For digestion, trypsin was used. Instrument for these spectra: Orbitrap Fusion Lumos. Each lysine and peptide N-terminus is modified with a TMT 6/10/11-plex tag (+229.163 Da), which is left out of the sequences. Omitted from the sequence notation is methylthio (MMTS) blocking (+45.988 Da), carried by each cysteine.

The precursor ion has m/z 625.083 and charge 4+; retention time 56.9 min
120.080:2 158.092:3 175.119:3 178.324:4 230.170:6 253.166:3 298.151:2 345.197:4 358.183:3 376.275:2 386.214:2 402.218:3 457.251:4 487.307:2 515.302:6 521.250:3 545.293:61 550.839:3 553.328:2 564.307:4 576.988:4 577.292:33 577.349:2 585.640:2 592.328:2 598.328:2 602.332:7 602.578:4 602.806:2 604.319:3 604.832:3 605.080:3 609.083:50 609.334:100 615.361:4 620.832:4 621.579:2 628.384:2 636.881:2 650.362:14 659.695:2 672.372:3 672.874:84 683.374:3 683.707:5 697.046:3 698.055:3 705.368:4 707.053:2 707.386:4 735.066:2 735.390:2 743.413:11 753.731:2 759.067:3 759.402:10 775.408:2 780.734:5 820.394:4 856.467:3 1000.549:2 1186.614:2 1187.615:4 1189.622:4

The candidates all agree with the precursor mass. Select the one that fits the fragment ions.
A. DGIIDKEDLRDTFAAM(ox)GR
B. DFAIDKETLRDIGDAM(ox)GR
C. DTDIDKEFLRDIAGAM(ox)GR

DGIIDKEDLRDTFAAM(ox)GR, labeled A. Matches among the b and y ions: 16 for A, 4 for B and 4 for C.

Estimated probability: 0.99
Peak identities: y1 175.12; y5 521.25; y10++ 577.29; y13+++ 585.64; b1 345.20; b2 402.22; b3 515.30; b4 628.38; b5 743.41; b6++ 550.84; b7++ 615.36; b8++ 672.87; b11+++ 576.99; b13+++ 659.70; b14+++ 683.37; b15+++ 707.05; y1-NH3 158.09; y4-CH4SO 386.21; y5-CH4SO 457.25; y6-CH4SO 604.32; y7-CH4SO 705.37; y8-CH4SO 820.39; y10-CH4SO++ 545.29; b11-NH3++ 856.47; a3 487.31; precursor-CH4SO++++ 609.08; precursor-NH3++++ 620.83; internal-DKE 602.33; immonium F 120.08; intact tag 230.17; precursor-CH4SO++++ isotope 609.33; b14+++ isotope 683.71; b15+++ isotope 707.39